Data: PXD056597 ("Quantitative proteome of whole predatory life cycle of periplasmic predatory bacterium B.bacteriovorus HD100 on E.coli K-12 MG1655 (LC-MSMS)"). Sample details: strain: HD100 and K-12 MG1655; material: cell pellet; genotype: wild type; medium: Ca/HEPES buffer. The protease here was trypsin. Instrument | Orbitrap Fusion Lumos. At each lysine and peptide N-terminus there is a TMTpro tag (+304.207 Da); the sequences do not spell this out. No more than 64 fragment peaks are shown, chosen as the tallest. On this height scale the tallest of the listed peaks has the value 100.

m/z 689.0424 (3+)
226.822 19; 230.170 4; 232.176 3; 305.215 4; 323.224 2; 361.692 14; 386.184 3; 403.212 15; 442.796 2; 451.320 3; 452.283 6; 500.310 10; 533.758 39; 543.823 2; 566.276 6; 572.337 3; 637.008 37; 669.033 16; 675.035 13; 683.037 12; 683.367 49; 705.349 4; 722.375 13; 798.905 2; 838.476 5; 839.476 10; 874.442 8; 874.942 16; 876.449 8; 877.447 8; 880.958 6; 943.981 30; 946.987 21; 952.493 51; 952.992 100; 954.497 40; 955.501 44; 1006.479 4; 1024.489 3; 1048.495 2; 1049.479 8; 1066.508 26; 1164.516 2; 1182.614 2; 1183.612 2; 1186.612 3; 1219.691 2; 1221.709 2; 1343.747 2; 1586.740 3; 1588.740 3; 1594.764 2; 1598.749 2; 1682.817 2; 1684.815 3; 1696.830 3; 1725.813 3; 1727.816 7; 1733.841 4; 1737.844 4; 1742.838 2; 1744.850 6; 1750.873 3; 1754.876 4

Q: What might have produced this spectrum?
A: FKDSGAEYRPMR (99%)

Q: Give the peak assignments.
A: cleaved tag (305.215), y5^2 (361.692), y3-NH3 (386.184), y3 (403.212), b2^2 (442.796), b1 (452.283), b3^2 (500.310), y9^2 (533.758), b4^2 (543.823), b5^2 (572.337), precursor-H2O^3 (683.037), precursor-NH3^3 (683.367), y5-NH3 (705.349), y5 (722.375), y11-NH3^2 (798.905), y9-H2O (1048.495), y9-NH3 (1049.479), y9 (1066.508), y10-NH3 (1164.516), b7 (1343.747)

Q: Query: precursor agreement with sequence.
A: Error -0.9 ppm vs. calculated m/z 689.0430.

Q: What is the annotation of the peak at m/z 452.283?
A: The peak at m/z 452.283 is b1: the first residue (F), charge 1+.

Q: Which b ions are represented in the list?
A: b1, b2, b3, b4, b5 and b7.